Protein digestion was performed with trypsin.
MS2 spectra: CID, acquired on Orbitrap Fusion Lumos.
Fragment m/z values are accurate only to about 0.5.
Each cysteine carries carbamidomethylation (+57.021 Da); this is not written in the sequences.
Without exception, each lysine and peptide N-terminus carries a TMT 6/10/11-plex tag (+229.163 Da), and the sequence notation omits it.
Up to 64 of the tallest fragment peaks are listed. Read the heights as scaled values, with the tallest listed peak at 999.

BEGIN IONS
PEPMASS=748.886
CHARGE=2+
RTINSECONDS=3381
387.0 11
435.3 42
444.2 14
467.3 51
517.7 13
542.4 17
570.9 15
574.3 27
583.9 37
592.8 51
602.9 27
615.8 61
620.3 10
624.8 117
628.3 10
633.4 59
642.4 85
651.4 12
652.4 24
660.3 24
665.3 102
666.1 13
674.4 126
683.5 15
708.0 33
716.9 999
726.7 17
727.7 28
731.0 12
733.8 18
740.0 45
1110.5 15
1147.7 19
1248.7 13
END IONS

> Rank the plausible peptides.
* M(ox)RPSTDTITVM, probability 98%

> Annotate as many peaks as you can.
467.3 b6^2 | 574.3 b8^2 | 624.8 b9^2 | 665.3 b10-H2O^2 | 674.4 b10^2 | 740.0 p-H2O^2

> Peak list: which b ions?
b6, b8, b9 and b10.

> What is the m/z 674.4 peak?
m/z 674.4 is b10^2: the first 10 residues (MRPSTDTITV), charge 2+.